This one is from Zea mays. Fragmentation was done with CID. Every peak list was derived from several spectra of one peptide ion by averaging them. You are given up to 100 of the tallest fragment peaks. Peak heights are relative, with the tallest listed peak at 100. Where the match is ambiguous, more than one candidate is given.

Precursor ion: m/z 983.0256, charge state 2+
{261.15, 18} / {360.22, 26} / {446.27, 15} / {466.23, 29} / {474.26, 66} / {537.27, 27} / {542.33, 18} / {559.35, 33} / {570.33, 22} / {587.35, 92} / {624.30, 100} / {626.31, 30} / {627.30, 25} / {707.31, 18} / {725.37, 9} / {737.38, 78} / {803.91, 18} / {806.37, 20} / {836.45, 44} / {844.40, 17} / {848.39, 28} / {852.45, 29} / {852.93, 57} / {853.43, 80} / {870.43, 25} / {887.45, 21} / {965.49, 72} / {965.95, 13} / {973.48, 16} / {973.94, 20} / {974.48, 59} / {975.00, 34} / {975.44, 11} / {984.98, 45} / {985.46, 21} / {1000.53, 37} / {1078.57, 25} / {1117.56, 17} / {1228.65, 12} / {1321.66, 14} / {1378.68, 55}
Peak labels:
624.30 → y6+
587.35 → b5+
853.43 → y16++ isotope
737.38 → y7+
965.49 → y9+
474.26 → b4+
852.93 → y16++
1378.68 → y13+
836.45 → y8+
1000.53 → b9+
559.35 → a5+
466.23 → y4+
537.27 → y5+
360.22 → b3+
870.43 → b8-NH3+
1078.57 → y10+
887.45 → b8+
261.15 → b2+
446.27 → a4+
1321.66 → y12+
1228.65 → b11+
Matches:
1) LFVNIGDQIEVLSAGAYR: high, 99%
Modifications: none | Explained intensity: 66%